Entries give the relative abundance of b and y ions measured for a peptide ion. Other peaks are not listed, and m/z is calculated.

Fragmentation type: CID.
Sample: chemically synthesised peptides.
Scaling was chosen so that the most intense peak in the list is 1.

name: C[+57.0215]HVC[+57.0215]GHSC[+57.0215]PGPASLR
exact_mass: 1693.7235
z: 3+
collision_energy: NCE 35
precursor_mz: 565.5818
mass_to_charge: [175.119,188.121,199.086,272.166,279.102,288.203,298.097,300.677,349.203,375.235,376.142,397.165,419.658,429.219,446.272,472.735,499.673,541.264,543.325,548.200,557.196,569.775,576.710,600.346,614.217,625.237,649.790,660.755,697.399,699.324,704.271,751.276,767.854,838.308,857.430,944.462,998.339,1081.521,1138.542,1152.413]
relInt: [0.031,0.004,0.009,0.052,0.002,0.018,0.209,0.014,0.331,0.031,0.098,0.136,0.137,0.109,0.072,0.182,0.456,0.101,0.374,0.196,0.231,0.036,0.065,0.150,0.026,0.016,0.365,0.039,1.000,0.765,0.033,0.240,0.082,0.038,0.103,0.096,0.061,0.001,0.002,0.005]
label: ["y1","y3++","b3++","y5++","b4++","y2","b2","y6++","y7++","y3","b6++","b3","b7++","y8++","y4","y9++","b8++","y10++","y5","b9++","b4","y11++","b10++","y6","b5","b11++","y12++","b12++","y7","y13++","b13++","b6","y14++","b7","y8","y9","b8","y10","y11","b10"]

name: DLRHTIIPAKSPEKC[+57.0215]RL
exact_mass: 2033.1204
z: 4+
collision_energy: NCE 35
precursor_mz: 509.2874
mass_to_charge: [193.113,208.447,229.118,235.795,246.142,261.643,268.146,283.836,288.203,288.668,297.157,312.167,316.187,339.855,339.866,353.189,363.534,368.709,382.565,385.219,395.885,401.716,411.575,425.251,433.580,443.926,445.232,448.234,471.275,473.777,486.940,509.279,509.296,522.278,544.798,550.643,573.343,576.329,593.324,616.859,623.326,635.016,640.372,649.866,665.385,705.371,706.408,736.410,802.424,825.461,849.494,889.456,903.512,946.547,960.054,1017.551,1017.584,1088.588,1185.641]
relInt: [0.002,0.002,0.024,0.003,0.009,0.010,0.010,0.009,0.014,0.014,0.022,0.034,0.010,0.006,0.006,0.008,0.013,0.108,0.013,0.023,0.265,0.033,0.095,0.157,0.082,0.084,0.055,0.031,0.248,0.057,0.061,0.002,0.002,0.025,0.045,0.014,0.017,0.034,1.000,0.031,0.035,0.039,0.121,0.281,0.012,0.014,0.101,0.076,0.031,0.002,0.035,0.031,0.002,0.001,0.001,0.002,0.002,0.001,0.001]
label: ["b3++","b5+++","b2","y5+++","b6+++","b4++","y6+++","b7+++","y2","y4++","y7+++","b5++","b8+++","y8+++","b9+++","y5++","y9+++","b6++","b10+++","b3","y10+++","y6++","b11+++","b7++","y11+++","b12+++","y7++","y3","y12+++","b8++","b13+++","y8++","b9++","b4","y9++","y14+++","b10++","y4","y10++","b11++","b5","b16+++","y16+++","y11++","b12++","y5","y12++","b6","y6","y14++","b7","y7","y15++","b8","y16++","y8","b9","y9","y10"]

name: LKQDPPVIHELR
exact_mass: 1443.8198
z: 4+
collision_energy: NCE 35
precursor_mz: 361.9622
mass_to_charge: [144.605,175.119,185.440,209.126,223.134,242.186,243.140,256.157,277.656,288.203,288.508,291.666,320.859,334.198,340.192,343.534,359.201,370.245,383.732,389.727,401.888,417.246,424.243,432.259,444.586,446.269,480.785,485.272,514.798,538.298,554.305,579.319,582.325,602.328,666.375,667.389,679.377,766.457,778.446,863.510,891.530]
relInt: [0.001,0.009,0.013,0.001,0.001,0.032,0.844,0.003,0.033,0.032,0.054,0.124,0.284,0.044,0.046,0.015,0.001,0.018,0.047,0.006,0.034,0.015,0.003,0.368,0.155,0.004,1.000,0.099,0.004,0.009,0.014,0.001,0.009,0.002,0.001,0.014,0.001,0.002,0.001,0.001,0.001]
label: ["y2++","y1","y4+++","y3++","y5+++","b2","b4++","y6+++","y4++","y2","y7+++","b5++","y8+++","y5++","b6++","b9+++","y9+++","b3","y6++","b7++","y10+++","y3","b11+++","y7++","y11+++","b8++","y8++","b4","b9++","y9++","y4","b10++","b5","y10++","y11++","y5","b6","y6","b7","y7","b8"]

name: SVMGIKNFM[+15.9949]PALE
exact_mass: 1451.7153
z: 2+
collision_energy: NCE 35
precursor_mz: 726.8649
mass_to_charge: [261.145,318.148,332.182,375.170,429.234,439.234,483.242,488.254,512.751,561.278,568.294,576.270,596.796,616.349,633.815,653.338,683.349,730.392,837.381,877.460,965.476,1024.495,1078.560,1121.548,1135.582,1192.585,1266.622,1305.669,1365.691]
relInt: [0.116,0.011,0.010,0.025,0.718,0.006,0.006,0.117,0.019,0.036,0.019,0.120,0.436,0.049,0.315,1.000,0.018,0.002,0.056,0.111,0.232,0.999,0.025,0.011,0.070,0.190,0.022,0.010,0.001]
label: ["y2","b3","y3","b4","y4","b8++","y8++","b5","b9++","b10++","y10++","y5","b11++","b6","y11++","b12++","y12++","b7","y7","b8","y8","b9","y9","b10","y10","b11","y11","b12","y12"]

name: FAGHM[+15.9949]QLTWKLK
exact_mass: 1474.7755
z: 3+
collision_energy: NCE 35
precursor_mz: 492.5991
mass_to_charge: [147.113,207.100,219.113,260.197,276.134,338.213,344.647,388.292,394.755,401.189,413.193,451.713,532.302,544.753,560.229,574.371,600.832,629.342,664.861,665.342,675.419,688.287,788.503,801.371,902.419,916.561,1063.597,1088.498,1200.656]
relInt: [0.014,0.017,0.120,0.032,0.019,0.035,0.027,0.050,0.018,0.087,0.046,0.067,0.060,0.007,0.016,0.136,0.049,1.000,0.490,0.490,0.285,0.046,0.025,0.031,0.008,0.003,0.005,0.008,0.001]
label: ["y1","b4++","b2","y2","b3","y5++","b6++","y3","y6++","b7++","b4","b8++","y8++","b9++","b5","y4","y9++","y10++","y11++","b11++","y5","b6","y6","b7","b8","y7","y8","b9","y9"]

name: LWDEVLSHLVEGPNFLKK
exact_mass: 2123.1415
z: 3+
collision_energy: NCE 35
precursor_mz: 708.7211
mass_to_charge: [268.184,275.208,300.171,325.205,388.292,402.242,415.198,466.764,490.745,516.298,535.360,544.240,547.287,641.369,643.309,649.403,661.343,684.885,738.380,741.427,746.456,756.393,790.962,795.402,803.477,843.425,855.483,868.936,912.996,925.478,932.520,980.484,989.525,1006.036,1031.588,1093.568,1144.672,1192.636,1281.731,1321.679,1368.763]
relInt: [0.007,0.012,0.097,0.007,0.006,0.048,0.035,0.022,0.041,0.030,0.016,0.032,0.021,0.035,0.038,0.020,0.037,0.082,0.011,0.111,0.037,0.010,0.090,0.020,0.081,0.040,0.114,0.031,1.000,0.036,0.135,0.029,0.026,0.136,0.019,0.024,0.001,0.015,0.002,0.022,0.002]
label: ["y4++","y2","b2","y5++","y3","y7++","b3","y8++","b8++","y9++","y4","b4","b9++","y11++","b5","y5","b11++","y12++","b13++","y13++","y6","b6","y14++","b14++","y7","b7","y15++","b15++","y16++","b16++","y8","b8","b17++","y17++","y9","b9","y10","b10","y11","b11","y12"]

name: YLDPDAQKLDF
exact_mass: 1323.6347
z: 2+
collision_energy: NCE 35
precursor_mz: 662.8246
mass_to_charge: [277.155,281.113,325.679,361.198,392.182,394.197,418.711,466.230,467.237,489.234,522.292,522.772,524.751,580.285,604.261,650.351,675.298,721.388,803.357,836.415,931.452,933.468,1044.536,1048.495,1159.563,1161.579]
relInt: [0.218,0.106,0.001,0.001,0.466,0.022,0.003,0.007,0.131,0.009,0.141,0.141,0.269,0.776,0.038,0.043,0.053,0.083,0.118,0.039,0.075,1.000,0.213,0.506,0.078,0.012]
label: ["b2","y2","y5++","y6++","b3","y3","y7++","b8++","y8++","b4","y4","b9++","y9++","b10++","b5","y5","b6","y6","b7","y7","b8","y8","b9","y9","b10","y10"]

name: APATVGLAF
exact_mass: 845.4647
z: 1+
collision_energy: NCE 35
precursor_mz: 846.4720
mass_to_charge: [237.123,240.134,341.182,350.207,407.229,440.250,497.272,506.297,607.345,610.356,678.382,681.393,775.435]
relInt: [0.001,0.009,0.106,0.003,0.059,0.164,0.098,0.064,0.113,0.627,0.018,1.000,0.033]
label: ["y2","b3","b4","y3","y4","b5","b6","y5","y6","b7","y7","b8","y8"]

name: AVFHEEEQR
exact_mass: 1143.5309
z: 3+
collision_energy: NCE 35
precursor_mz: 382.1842
mass_to_charge: [171.113,175.119,216.614,228.124,281.135,292.645,303.178,318.181,345.656,357.166,414.186,421.688,432.220,455.240,485.717,487.720,537.254,561.263,584.283,690.305,713.325,827.364,842.368]
relInt: [0.075,0.002,0.001,0.001,0.001,0.001,0.008,0.001,0.002,0.004,0.008,0.004,0.005,0.001,0.001,1.000,0.031,0.002,0.001,0.006,0.001,0.001,0.001]
label: ["b2","y1","y3++","b4++","y4++","b5++","y2","b3","y5++","b6++","y6++","b7++","y3","b4","b8++","y7++","y8++","y4","b5","y5","b6","y6","b7"]